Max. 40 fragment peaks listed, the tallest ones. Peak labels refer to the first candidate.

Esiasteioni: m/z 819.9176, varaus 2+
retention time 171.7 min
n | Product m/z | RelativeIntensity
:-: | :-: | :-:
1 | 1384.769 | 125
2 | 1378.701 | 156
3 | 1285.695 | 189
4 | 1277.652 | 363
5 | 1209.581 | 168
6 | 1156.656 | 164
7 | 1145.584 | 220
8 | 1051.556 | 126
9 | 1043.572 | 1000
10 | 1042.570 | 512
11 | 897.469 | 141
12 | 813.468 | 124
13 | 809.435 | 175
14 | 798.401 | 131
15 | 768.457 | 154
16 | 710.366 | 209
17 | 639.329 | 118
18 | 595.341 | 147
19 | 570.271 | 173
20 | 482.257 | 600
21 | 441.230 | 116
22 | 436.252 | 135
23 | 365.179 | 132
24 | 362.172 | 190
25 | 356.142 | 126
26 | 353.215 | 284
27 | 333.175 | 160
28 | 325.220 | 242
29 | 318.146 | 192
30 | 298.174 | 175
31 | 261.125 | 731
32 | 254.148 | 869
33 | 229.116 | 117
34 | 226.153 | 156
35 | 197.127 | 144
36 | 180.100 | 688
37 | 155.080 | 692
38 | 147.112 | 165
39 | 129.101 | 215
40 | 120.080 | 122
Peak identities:
ion	m/z
y1 +K	147.11
y3 +AD	333.18
y6 +TYI	710.37
y7 +V	809.44
y9 +EI	1051.56
y11 +PE	1277.65
y11²⁺	639.33
y12 +T	1378.70
b2 +LM(+15.99)	261.13
b3 +T	362.17
y1-H2O	129.10
b2-CH4SO	197.13
b3-CH4SO	298.17
int PEE	356.14
Peptide: LM(+15.99)TPEEIVTYIADK 99%
Molecular formula: C73H119N15O25S | Intensity explained: 29% | Bonds covered: 7 of 13 | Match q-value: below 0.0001 | Protein's organism: Danio rerio | Order not shown by the fragments: L1-M2, P4-E5, E6-I7, T9-I11, A12-D13
Apparently also in the isolation window: PGVVEIPTLEELNVK, 2+, precursor 818.96. Ions: b2 155.08, b3 254.15, b4 353.22, b5 482.26, b6 595.34, y9 1042.57

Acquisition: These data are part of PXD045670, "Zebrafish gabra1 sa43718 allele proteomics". Origin (species): Danio rerio. Recorded for this sample: material: whole brain homogenate. The proteins had been digested by trypsin. MS used: Q Exactive.